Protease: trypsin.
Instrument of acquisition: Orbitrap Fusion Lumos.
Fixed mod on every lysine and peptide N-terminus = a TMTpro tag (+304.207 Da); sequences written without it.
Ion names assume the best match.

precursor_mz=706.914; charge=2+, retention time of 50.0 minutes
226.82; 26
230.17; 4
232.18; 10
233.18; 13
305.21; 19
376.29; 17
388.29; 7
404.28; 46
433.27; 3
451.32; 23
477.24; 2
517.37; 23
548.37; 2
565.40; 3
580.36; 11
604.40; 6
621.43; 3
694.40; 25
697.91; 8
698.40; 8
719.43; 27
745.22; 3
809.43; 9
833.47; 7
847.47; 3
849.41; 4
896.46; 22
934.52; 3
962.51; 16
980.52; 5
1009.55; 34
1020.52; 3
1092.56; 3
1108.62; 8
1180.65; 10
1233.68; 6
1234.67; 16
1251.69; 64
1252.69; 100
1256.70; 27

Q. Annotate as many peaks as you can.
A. 451.32 = y1 +K; 580.36 = y2 +E; 694.40 = y3 +N; 809.43 = y4 +D; 896.46 = y5 +S; 1009.55 = y6 +L; 404.28 = b1 +V; 517.37 = b2 +L; 604.40 = b3 +S; 719.43 = b4 +D; 833.47 = b5 +N; 962.51 = b6 +E; 376.29 = a1; 934.52 = a6; 697.91 = p-H2O++; 698.40 = p-NH3++; 305.21 = cleaved tag

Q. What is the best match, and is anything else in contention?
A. VLSDNEK (0.99)

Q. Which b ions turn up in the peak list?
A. b1, b2, b3, b4, b5 and b6.

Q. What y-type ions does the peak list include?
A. y1, y2, y3, y4, y5 and y6.

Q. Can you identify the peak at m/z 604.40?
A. The ion b3 gives the peak at m/z 604.40; it corresponds to the first 3 residues (VLS), charge 1+.